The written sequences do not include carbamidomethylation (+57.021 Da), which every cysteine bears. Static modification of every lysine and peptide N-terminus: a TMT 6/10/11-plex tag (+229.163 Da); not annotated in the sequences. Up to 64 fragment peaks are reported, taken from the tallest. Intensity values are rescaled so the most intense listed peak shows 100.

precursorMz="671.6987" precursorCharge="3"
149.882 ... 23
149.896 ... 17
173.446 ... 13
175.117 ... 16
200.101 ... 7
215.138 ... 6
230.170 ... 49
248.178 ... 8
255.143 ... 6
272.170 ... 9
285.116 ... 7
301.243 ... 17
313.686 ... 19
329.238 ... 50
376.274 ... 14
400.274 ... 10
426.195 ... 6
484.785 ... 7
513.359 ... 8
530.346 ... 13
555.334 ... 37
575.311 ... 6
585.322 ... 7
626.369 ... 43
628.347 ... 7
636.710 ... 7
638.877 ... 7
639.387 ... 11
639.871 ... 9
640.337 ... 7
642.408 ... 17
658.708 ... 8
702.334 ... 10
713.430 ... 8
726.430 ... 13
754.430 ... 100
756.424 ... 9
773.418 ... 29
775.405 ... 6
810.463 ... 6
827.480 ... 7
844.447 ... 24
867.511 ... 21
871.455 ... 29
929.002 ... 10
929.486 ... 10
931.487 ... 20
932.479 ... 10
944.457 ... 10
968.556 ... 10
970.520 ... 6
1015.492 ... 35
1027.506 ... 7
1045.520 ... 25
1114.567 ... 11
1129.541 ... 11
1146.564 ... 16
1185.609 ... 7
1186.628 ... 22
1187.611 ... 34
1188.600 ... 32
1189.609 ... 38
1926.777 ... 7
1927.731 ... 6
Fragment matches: [(754.43, "b5"), (329.24, "b1"), (230.17, "whole tag"), (626.37, "b4"), (555.33, "b3"), (773.42, "y7"), (1045.52, "y10"), (844.45, "y8"), (867.51, "b6"), (931.49, "y9"), (301.24, "a1"), (175.12, "y1"), (1146.56, "y11"), (726.43, "a5"), (1129.54, "y11-NH3"), (968.56, "b7"), (272.17, "y2"), (200.10, "internal AQ"), (1027.51, "y10-H2O"), (575.31, "y5"), (255.14, "y2-NH3"), (215.14, "internal IT"), (426.20, "internal PEAQ")]
Interpretation: VPEAQITNSATPTTTPR (prob. 99%)
Mods: only the fixed ones
Molecular formula: C83[13C]4H146N23[15N]O30
Residues the ladder does not order: P2-E3, T11-P12

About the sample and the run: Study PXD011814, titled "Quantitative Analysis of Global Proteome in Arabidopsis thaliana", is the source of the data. Material from Arabidopsis thaliana was analysed. enzyme=trypsin. Instrument: Q Exactive (fragmentation by HCD).